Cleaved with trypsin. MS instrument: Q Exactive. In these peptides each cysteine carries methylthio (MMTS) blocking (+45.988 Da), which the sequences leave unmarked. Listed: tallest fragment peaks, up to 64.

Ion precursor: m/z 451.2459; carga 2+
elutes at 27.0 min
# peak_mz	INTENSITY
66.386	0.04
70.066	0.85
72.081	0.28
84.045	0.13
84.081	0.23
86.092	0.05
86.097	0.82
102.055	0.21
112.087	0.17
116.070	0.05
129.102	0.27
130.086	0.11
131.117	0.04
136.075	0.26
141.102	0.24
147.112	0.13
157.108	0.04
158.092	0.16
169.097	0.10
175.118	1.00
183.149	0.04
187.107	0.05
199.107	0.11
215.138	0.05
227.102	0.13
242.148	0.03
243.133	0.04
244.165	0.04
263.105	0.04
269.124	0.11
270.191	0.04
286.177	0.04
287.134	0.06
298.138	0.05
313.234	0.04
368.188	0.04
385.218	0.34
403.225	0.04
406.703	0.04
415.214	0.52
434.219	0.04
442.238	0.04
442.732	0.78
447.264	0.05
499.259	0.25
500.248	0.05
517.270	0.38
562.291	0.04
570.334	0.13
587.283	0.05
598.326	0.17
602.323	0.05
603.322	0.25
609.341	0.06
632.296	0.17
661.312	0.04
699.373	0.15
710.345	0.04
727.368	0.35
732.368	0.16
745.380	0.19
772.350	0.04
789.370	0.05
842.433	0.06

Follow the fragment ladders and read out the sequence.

Neutral precursor mass: 900.477 Da, from m/z 451.2459 at charge 2+.

y ions: C-terminus first, starting mass water plus a proton (19.018):
y1 175.118: +156.100 = R
y3 403.225: +228.107 = a mass that would fit D + L/I, or E + V, or M + P
y4 517.270: +114.045 = N
y5 632.296: +115.026 = D
y6 745.380: +113.084 = L/I
MH+ - last y ion: 156.10 = R

We read the b series from the N-terminus, starting from a proton (1.007):
b2 270.191: +269.184 = a mass that would fit L/I + R
b3 385.218: +115.027 = D
b4 499.259: +114.041 = N
b5 598.326: +99.067 = V
b6 727.368: +129.042 = E
Last b ion to MH+ minus water: 156.11 = R

We match the spectrum to RLDNVER, calculated mass 900.478 Da. These steps cannot tell L from I.

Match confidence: 0.99
Peak assignments:
72.081 V immonium
84.045 E-H2O immonium
86.097 L/I immonium
102.055 E immonium
112.087 R-NH3 immonium
157.108 y1-H2O
158.092 y1-NH3
175.118 y1
270.191 b2
287.134 y2-NH3
368.188 b3-NH3
385.218 b3
403.225 y3
442.238 parent-H2O++
442.732 parent-NH3++
499.259 b4
500.248 y4-NH3
517.270 y4
570.334 a5
598.326 b5
632.296 y5
699.373 a6
710.345 b6-NH3
727.368 b6
745.380 y6